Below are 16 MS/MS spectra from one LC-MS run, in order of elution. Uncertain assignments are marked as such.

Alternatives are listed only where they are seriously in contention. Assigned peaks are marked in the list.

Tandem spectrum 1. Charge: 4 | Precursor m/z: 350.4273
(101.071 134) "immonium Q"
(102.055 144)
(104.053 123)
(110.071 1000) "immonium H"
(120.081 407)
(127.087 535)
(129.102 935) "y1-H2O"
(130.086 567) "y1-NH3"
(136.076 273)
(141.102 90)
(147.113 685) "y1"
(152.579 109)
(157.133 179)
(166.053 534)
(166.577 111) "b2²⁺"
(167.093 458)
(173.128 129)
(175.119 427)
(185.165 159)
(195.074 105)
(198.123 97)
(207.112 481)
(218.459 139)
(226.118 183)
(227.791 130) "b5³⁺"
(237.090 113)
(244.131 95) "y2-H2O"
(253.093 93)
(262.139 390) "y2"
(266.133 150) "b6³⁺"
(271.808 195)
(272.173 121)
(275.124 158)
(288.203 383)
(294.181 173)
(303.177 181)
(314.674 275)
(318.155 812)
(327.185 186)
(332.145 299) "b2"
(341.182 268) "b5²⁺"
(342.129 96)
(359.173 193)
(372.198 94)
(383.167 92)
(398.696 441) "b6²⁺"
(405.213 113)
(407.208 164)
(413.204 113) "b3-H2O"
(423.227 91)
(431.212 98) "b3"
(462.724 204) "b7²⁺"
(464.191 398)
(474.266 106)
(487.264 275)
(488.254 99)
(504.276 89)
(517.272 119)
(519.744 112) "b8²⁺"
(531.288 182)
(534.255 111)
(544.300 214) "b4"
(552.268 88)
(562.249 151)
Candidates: {"HH[+57.0215]VLHDQNVDK": "long shot", "H[+57.0215]HVLHDQNVDK": "long shot", "[+57.0215]-HHVLHDQNVDK": "long shot"}

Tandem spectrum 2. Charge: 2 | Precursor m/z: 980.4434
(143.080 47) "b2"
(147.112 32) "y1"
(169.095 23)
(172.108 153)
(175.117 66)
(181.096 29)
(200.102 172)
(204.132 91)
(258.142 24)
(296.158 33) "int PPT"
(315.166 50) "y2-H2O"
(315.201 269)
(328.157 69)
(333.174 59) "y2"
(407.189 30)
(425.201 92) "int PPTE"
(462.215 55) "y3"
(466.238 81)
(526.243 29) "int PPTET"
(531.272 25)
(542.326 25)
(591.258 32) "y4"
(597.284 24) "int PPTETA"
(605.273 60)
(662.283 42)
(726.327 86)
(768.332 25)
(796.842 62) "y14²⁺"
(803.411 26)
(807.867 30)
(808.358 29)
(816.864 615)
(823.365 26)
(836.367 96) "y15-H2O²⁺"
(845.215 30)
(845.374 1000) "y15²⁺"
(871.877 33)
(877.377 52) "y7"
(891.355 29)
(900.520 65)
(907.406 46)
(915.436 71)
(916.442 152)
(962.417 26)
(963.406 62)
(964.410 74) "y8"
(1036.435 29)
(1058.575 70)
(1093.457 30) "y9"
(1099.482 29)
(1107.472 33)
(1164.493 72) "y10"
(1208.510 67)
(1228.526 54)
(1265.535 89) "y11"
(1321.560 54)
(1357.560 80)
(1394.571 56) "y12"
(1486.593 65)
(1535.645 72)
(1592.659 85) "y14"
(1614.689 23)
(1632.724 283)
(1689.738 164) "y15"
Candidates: {"AAQPPTETAESSQAEEE[+57.0215]K": "toss-up", "AAQPPTETAESSQAEEEK[+57.0215]": "long shot"}

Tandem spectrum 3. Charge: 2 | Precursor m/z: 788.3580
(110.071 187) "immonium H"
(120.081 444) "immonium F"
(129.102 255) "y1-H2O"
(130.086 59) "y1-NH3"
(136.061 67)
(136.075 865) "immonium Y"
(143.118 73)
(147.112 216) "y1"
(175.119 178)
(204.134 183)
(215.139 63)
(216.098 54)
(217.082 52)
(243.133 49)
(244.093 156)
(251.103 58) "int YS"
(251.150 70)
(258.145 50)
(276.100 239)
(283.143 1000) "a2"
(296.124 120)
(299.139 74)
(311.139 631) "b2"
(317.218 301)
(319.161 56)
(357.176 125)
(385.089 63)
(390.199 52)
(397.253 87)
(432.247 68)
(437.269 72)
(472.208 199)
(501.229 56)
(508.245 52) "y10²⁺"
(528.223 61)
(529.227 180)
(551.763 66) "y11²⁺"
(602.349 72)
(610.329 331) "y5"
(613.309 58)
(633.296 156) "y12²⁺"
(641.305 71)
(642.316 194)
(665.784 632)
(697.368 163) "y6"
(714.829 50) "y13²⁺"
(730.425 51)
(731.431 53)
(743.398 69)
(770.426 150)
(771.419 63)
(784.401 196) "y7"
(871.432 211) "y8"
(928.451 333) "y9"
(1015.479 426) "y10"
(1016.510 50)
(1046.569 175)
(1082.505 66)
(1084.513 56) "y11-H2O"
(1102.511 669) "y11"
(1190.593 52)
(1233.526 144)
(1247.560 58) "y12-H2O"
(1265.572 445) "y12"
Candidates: {"FYYSSGSSSPTH[+57.0215]AK": "likely"}

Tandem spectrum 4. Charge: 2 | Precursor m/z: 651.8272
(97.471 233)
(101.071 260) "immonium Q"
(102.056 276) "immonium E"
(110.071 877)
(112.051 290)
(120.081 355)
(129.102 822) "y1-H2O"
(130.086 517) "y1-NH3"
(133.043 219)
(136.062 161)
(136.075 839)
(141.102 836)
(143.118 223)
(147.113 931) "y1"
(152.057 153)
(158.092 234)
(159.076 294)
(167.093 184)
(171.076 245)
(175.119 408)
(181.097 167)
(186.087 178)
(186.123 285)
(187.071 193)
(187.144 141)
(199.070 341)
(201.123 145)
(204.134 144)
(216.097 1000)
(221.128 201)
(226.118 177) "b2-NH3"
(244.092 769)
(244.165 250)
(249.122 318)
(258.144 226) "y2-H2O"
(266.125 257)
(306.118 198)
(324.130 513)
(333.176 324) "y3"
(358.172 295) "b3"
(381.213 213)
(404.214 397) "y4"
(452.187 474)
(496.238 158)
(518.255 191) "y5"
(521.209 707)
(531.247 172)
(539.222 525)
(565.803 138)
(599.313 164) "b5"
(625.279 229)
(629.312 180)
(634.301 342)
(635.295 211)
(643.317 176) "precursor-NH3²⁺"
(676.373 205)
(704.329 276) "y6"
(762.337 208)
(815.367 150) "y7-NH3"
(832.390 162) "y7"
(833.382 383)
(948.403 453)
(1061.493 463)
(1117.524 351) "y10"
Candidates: {"K[+57.0215]GDLQWNAGEK": "toss-up", "[+57.0215]-KGDLQWNAGEK": "long shot"}

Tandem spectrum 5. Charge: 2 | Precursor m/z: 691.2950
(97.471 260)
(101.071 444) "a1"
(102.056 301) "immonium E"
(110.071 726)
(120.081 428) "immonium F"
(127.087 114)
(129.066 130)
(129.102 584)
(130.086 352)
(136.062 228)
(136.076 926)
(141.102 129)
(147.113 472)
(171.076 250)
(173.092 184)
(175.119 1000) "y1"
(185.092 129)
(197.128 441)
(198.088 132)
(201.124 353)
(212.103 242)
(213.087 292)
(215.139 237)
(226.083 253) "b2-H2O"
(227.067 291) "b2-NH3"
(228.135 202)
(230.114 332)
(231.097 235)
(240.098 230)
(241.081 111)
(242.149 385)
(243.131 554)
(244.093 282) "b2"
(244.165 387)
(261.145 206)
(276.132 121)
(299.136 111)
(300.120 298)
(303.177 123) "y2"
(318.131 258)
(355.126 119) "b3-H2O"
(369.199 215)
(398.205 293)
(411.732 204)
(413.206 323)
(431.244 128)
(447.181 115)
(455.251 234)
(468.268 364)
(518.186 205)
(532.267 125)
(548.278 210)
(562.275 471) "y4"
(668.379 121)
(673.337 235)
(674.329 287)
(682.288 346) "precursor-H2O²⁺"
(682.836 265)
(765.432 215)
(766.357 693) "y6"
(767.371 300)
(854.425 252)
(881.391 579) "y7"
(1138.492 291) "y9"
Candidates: {"QDEQN[+0.9840]GFMQQR": "near certain"}
Modified residues: deamidation on N5; Calculated mass: 1380.5728 Da; Residues whose order the peaks leave open: Q1-D2, E3-Q4, G6-F7, M8-Q9

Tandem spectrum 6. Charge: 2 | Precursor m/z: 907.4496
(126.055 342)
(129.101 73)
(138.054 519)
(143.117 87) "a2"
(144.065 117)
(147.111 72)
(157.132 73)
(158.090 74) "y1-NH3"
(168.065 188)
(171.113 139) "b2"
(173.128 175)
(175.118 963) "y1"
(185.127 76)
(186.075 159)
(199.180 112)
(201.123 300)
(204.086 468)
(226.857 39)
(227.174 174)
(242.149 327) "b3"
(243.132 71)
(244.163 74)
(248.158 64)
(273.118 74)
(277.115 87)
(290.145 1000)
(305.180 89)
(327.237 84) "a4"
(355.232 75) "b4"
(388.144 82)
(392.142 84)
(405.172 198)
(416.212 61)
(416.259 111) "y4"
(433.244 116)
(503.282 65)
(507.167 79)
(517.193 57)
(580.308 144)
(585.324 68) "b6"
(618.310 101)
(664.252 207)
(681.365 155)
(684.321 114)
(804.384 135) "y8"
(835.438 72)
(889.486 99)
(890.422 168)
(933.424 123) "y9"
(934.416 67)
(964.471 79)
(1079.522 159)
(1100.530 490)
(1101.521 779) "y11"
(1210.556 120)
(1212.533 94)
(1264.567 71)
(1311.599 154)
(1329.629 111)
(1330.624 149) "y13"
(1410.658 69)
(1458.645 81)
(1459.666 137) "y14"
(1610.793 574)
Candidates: {"AVAIETQPAQ[+0.9840]GESDAVAR": "near certain"}
Modified residues: deamidation on Q10; Calculated mass: 1812.8854 Da; Residues whose order the peaks leave open: A1-V2, P8-A9, G11-D14, A15-A17

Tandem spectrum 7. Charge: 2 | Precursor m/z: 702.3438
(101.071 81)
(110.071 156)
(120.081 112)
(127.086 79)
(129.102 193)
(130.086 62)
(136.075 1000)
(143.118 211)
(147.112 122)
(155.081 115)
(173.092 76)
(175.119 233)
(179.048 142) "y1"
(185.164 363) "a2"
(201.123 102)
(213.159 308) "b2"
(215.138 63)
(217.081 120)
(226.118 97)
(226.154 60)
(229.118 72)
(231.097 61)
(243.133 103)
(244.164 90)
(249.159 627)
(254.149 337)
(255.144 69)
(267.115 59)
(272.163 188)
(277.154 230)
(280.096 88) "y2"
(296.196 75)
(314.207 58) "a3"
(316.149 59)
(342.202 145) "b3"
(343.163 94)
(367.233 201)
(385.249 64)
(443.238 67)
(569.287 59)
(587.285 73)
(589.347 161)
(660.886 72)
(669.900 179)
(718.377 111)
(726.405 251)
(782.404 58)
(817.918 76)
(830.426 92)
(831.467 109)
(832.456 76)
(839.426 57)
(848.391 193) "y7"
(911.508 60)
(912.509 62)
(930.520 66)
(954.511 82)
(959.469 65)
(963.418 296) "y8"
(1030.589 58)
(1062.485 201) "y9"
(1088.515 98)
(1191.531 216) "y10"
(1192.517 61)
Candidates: {"VLEVDSERPVTC[+57.0215]": "near certain"}
Modified residues: carbamidomethylation on C12; Calculated mass: 1402.6762 Da; Cleavage: one end was not made by the enzyme; Residues whose order the peaks leave open: V1-L2, S6-V10

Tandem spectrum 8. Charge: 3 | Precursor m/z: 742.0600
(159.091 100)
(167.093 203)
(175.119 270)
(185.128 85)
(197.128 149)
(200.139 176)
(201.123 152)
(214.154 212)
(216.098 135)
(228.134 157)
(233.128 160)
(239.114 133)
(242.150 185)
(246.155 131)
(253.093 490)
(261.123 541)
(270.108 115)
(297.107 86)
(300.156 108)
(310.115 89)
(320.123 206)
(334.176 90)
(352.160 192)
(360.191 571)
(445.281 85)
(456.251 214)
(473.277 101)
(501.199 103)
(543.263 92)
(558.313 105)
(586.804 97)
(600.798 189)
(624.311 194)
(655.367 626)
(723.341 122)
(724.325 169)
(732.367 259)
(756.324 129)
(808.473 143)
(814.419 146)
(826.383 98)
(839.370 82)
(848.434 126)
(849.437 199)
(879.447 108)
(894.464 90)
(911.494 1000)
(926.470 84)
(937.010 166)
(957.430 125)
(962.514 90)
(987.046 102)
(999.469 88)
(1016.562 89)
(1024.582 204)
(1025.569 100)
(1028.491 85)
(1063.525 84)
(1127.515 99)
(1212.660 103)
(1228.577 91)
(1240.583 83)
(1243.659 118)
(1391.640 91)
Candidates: unassigned

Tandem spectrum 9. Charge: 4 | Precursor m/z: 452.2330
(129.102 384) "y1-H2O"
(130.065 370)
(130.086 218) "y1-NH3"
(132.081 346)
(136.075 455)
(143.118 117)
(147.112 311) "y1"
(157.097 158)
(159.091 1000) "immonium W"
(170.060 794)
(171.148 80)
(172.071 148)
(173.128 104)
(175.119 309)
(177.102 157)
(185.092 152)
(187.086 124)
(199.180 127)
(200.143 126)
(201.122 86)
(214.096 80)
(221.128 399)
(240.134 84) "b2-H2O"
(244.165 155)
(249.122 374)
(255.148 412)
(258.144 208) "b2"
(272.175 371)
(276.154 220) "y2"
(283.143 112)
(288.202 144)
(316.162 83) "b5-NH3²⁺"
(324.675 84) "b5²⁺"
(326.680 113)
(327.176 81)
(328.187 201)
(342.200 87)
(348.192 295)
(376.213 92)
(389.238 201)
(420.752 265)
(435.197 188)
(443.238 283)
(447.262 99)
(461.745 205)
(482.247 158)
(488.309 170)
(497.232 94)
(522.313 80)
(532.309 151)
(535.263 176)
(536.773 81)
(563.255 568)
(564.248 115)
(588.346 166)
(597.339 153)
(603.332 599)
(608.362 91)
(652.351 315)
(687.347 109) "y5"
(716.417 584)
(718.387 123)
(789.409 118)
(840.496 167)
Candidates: {"KESFRSTGQPWQPEK selected as M+1": "toss-up"}

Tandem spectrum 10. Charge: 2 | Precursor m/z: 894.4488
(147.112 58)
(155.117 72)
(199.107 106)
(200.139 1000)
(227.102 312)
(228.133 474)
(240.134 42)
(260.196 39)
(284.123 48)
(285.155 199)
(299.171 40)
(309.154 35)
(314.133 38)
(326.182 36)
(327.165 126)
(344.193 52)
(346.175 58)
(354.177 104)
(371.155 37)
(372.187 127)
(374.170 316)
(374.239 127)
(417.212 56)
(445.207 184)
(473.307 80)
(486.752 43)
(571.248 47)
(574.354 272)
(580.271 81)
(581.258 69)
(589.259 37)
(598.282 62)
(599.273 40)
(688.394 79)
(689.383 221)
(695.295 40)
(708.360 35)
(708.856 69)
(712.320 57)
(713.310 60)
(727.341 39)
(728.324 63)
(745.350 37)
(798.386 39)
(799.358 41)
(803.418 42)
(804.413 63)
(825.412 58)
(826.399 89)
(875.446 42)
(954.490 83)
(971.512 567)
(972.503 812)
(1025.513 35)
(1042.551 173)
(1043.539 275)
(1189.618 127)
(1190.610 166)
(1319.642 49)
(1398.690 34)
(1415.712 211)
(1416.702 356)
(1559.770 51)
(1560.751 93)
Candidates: unknown

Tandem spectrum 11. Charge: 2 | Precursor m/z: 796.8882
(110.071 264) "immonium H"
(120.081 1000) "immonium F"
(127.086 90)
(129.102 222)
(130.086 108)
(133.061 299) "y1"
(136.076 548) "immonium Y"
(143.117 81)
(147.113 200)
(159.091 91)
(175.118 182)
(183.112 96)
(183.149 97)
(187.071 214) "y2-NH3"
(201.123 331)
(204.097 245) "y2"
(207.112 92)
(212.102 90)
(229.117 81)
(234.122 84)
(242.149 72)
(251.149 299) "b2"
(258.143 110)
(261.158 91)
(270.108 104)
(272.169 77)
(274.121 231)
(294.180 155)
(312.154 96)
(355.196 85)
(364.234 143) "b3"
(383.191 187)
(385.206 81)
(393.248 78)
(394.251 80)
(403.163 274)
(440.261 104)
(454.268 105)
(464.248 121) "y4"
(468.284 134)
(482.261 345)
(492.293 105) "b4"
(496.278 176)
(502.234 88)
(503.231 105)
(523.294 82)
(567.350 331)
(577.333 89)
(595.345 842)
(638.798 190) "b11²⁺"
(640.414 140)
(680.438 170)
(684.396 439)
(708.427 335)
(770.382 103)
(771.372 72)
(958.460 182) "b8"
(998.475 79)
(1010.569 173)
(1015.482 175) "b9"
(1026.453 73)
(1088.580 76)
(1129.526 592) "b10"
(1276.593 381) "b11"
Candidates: {"LHLQSTDYGNFLAN": "near certain"}
Modified residues: none; Calculated mass: 1591.7631 Da; Cleavage: one end was not made by the enzyme; Residues whose order the peaks leave open: L1-H2, S5-Y8

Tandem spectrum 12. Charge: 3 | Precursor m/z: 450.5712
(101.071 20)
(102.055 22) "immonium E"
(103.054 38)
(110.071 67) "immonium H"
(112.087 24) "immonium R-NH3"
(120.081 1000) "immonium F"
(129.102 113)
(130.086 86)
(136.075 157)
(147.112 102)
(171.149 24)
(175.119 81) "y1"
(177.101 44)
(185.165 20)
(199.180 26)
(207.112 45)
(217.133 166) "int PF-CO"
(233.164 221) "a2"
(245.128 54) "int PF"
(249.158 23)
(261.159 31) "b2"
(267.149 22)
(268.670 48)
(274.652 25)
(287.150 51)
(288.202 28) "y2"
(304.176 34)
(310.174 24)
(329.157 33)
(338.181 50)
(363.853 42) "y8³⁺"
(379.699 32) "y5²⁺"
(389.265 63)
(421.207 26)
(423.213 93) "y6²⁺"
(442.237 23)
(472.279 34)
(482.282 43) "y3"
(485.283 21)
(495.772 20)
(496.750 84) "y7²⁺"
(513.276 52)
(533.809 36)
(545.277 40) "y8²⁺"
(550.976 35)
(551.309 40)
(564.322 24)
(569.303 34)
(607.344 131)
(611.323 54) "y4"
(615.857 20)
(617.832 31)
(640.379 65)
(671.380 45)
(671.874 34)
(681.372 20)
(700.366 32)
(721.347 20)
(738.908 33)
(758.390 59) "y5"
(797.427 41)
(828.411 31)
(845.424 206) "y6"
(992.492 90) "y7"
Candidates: {"FLPFSFEH[+57.0215]IR": "likely"}

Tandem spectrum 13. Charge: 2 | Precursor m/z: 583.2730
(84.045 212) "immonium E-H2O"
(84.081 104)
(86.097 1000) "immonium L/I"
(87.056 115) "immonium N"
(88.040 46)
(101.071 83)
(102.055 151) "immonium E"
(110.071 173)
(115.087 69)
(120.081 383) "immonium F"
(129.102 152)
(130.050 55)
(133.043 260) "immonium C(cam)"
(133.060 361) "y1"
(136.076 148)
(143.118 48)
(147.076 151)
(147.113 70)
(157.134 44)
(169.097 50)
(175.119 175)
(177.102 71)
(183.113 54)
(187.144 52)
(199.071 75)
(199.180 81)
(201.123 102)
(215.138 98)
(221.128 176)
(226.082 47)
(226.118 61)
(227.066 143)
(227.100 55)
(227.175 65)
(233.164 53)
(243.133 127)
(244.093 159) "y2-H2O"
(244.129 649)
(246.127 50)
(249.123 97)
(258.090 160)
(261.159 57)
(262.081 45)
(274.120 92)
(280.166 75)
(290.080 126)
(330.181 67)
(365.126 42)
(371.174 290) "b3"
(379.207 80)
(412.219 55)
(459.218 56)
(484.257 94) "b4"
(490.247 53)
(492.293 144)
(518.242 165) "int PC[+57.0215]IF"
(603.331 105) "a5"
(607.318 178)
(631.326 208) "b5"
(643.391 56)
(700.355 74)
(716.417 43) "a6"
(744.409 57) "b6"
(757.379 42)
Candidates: {"LPC[+57.0215]IFIC[+57.0215]EN": "near certain"}
Modified residues: carbamidomethylation on C3 and carbamidomethylation on C7; Calculated mass: 1164.5308 Da; Cleavage: one end was not made by the enzyme; Residues whose order the peaks leave open: L1-C3, C7-E8

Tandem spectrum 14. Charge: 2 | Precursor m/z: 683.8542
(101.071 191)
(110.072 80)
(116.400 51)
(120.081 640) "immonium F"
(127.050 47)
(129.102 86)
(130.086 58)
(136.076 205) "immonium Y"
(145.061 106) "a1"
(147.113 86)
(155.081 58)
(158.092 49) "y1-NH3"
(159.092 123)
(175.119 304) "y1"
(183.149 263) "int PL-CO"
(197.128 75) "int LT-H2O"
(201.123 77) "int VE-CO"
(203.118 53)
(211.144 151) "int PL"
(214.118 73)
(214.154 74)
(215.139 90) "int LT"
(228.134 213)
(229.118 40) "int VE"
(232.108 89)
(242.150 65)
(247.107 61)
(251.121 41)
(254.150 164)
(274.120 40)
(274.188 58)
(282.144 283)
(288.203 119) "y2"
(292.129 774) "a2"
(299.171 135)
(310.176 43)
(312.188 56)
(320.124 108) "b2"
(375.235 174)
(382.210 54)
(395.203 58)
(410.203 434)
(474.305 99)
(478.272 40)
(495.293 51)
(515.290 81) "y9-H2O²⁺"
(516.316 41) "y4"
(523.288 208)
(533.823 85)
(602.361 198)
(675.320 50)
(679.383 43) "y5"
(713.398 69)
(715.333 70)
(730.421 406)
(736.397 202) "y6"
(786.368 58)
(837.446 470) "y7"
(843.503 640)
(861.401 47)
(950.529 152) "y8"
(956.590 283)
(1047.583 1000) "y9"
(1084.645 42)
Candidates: {"[+57.0215]-DFPLTGYVELR": "likely", "D[+57.0215]FPLTGYVELR": "long shot"}

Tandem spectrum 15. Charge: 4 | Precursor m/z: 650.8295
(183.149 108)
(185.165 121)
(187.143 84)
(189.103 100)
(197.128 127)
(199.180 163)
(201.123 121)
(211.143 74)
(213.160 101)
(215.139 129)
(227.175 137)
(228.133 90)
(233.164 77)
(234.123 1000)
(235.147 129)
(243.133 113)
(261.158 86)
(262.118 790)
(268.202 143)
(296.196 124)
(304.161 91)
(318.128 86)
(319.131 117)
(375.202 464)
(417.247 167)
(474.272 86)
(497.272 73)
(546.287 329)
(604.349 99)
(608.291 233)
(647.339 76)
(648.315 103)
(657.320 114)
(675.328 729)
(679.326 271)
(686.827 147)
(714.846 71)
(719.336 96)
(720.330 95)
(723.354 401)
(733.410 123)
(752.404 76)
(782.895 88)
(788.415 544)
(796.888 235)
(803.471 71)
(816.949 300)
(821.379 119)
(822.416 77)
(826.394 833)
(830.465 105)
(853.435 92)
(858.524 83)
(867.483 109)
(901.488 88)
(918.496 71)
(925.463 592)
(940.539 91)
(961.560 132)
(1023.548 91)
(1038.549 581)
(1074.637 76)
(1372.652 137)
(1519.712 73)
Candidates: no confident match

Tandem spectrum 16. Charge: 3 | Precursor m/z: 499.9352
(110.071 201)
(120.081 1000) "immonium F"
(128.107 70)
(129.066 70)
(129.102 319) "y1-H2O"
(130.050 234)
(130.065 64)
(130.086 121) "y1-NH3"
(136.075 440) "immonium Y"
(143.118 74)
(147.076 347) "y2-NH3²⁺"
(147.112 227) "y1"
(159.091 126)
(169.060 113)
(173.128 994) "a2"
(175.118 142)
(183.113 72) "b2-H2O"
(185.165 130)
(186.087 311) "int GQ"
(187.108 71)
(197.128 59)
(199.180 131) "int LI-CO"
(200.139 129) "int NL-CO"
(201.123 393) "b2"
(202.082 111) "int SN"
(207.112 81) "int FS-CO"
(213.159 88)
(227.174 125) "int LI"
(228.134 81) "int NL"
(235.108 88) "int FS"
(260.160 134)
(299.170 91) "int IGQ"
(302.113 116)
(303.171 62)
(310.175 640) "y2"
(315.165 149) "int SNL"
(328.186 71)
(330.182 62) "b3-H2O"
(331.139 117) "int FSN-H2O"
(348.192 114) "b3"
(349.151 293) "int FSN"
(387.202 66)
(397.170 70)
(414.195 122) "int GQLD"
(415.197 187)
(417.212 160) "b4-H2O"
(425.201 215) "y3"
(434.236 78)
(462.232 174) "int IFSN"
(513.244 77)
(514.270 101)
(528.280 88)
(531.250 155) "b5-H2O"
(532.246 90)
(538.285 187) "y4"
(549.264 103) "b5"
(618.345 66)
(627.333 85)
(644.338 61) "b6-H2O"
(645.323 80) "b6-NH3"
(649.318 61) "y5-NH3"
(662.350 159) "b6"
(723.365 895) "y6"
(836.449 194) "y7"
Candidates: {"SIFSNLIGQLDYK": "near certain"}
Modified residues: none; Calculated mass: 1496.7875 Da; Cleavage: one end was not made by the enzyme; Residues whose order the peaks leave open: S1-I2, S4-N5, G8-Q9

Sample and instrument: Sample source (organism): Mus musculus. Sample conditions: genotype: wild type. Enzyme: trypsin. The fragmentation method was HCD, and the measurements were made on Q Exactive Plus.